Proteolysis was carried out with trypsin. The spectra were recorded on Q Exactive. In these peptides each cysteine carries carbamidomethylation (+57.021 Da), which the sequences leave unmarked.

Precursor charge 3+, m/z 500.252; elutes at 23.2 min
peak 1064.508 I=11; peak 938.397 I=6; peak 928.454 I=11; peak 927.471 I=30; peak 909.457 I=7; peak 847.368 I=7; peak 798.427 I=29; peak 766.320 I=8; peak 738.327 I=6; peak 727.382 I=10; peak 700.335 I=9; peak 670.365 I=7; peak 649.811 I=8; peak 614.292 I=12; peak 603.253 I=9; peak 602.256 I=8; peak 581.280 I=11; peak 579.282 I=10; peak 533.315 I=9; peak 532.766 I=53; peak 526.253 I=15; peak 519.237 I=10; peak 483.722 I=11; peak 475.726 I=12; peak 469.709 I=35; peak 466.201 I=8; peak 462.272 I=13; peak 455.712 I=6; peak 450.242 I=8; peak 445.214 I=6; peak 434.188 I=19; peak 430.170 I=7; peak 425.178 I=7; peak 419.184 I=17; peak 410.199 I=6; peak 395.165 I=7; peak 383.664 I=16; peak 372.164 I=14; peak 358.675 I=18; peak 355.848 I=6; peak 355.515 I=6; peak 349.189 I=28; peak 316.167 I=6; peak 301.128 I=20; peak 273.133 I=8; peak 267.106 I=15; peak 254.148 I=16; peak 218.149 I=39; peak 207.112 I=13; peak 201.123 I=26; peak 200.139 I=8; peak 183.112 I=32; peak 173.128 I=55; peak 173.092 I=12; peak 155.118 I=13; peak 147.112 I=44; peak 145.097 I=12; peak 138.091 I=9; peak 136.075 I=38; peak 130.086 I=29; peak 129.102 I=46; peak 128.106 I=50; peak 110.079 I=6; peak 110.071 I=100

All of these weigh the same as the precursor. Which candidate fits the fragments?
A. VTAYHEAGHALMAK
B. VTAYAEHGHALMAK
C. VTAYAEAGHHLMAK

Result: A, VTAYHEAGHALMAK.

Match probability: 0.99
Peak identities:
110.071  imm. H
129.102  y1-H2O
130.086  y1-NH3
136.075  imm. Y
145.097  int TA-CO
147.112  y1
173.092  int TA
173.128  a2
183.112  b2-H2O
200.139  y2-H2O
201.123  b2
218.149  y2
254.148  b3-H2O
267.106  int HE
273.133  int YH-CO
301.128  int YH
316.167  int ALM
349.189  y3
372.164  int AYH
395.165  int HEAG
430.170  int YHE
462.272  y4
483.722  b9^2
519.237  b10^2
532.766  y10^2
533.315  y5
614.292  y11^2
649.811  y12^2
670.365  y6
700.335  y13^2
727.382  y7
798.427  y8
909.457  y9-H2O
927.471  y9
1064.508  y10